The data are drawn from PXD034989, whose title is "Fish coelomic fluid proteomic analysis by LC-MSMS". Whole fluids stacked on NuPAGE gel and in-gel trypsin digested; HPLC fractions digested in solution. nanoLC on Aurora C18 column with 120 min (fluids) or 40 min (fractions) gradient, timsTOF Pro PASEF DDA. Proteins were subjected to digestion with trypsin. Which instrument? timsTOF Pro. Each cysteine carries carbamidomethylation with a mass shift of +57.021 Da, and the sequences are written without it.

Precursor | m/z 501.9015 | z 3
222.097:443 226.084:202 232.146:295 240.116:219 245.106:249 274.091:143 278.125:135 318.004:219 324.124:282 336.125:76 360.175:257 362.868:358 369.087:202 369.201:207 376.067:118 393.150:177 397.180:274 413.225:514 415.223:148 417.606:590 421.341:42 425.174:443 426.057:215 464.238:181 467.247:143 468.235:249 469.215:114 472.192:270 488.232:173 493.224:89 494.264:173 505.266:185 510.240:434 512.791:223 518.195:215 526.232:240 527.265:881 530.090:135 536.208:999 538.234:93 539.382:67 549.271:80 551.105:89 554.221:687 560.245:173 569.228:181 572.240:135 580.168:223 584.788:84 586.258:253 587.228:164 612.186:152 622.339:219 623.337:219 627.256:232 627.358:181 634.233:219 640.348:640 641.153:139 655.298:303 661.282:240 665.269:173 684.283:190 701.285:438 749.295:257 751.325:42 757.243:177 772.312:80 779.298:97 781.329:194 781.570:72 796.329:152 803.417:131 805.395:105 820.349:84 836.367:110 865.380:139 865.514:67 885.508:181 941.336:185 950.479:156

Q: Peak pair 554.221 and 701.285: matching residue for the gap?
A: gap=147.064; residue=phenylalanine (F); residue mass=147.068

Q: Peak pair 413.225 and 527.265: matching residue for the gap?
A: They sit 114.040 apart, and that matches asparagine (N) (residue mass 114.043).

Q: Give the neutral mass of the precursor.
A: 1502.683 Da, i.e. (m/z − 1.00728) × 3.

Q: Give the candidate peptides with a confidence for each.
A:
1. DAHTEFYLNTHR (prob. 0.99)

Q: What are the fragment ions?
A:
b3	324.124
a4	397.180
y3	413.225
b4	425.174
y4-NH3	510.240
y4	527.265
b5-H2O	536.208
b5	554.221
y5-H2O	622.339
y5	640.348
b6	701.285
y6	803.417
y7	950.479